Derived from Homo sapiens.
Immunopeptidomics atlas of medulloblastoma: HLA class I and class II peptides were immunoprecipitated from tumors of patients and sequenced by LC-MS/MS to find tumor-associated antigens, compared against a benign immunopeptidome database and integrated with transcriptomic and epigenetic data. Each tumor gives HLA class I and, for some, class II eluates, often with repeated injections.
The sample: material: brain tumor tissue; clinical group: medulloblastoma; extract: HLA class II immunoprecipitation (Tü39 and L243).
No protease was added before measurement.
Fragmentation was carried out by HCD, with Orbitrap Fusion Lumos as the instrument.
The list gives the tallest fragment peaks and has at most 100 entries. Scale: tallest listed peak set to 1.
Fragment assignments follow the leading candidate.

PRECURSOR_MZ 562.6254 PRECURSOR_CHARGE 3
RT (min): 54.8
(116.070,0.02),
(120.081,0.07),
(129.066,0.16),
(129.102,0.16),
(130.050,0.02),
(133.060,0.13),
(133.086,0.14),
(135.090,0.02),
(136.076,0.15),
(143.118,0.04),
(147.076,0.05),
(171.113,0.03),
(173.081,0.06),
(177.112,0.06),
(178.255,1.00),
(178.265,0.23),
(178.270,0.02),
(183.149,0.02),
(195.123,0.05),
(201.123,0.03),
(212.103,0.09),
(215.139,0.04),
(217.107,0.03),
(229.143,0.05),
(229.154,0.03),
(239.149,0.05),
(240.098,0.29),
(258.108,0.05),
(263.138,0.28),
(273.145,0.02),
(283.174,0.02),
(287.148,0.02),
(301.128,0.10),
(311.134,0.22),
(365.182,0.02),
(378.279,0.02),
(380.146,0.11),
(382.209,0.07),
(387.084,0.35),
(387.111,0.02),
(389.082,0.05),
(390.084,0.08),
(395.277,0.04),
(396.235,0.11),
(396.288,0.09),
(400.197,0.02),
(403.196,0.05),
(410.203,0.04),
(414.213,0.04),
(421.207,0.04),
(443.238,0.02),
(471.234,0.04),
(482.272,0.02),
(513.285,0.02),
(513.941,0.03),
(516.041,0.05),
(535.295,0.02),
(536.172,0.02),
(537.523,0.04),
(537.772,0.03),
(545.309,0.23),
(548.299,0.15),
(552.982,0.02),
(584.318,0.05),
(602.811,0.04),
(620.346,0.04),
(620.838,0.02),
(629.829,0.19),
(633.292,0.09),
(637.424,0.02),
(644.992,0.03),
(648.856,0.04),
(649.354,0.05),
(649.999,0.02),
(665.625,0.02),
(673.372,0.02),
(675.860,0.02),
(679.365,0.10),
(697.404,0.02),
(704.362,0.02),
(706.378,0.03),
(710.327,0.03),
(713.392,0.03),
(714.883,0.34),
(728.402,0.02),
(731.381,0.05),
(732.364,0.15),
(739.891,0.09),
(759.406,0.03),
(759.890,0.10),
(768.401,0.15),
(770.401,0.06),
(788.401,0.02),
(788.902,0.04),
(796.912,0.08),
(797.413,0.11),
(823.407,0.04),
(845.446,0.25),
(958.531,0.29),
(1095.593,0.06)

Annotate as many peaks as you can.
  133.060 y(2)
  136.076 imm Y
  240.098 b(2)-H2O
  258.108 b(2)
  311.134 b(3)-H2O
  400.197 int. VYH
  410.203 b(4)-H2O
  414.213 int. YHL
  471.234 int. AVYH
  513.285 int. VYHL
  548.299 y(11)^2
  629.829 y(12)^2
  633.292 y(7)
  679.365 y(13)^2
  710.327 b(6)-H2O
  714.883 y(14)^2
  732.364 y(8)
  739.891 b(13)-H2O^2
  768.401 b(14)-H2O^2
  770.401 y(15)-NH3^2
  796.912 b(15)-H2O^2
  797.413 b(15)-H2O^2 iso1
  823.407 b(7)-H2O
  845.446 y(9)
  958.531 y(10)
  1095.593 y(11)

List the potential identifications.
- EQAVYHLLVRATDGGG - 99%

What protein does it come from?
Protocadherin Fat 1 (FAT1, Q14517), residues 3089 to 3104.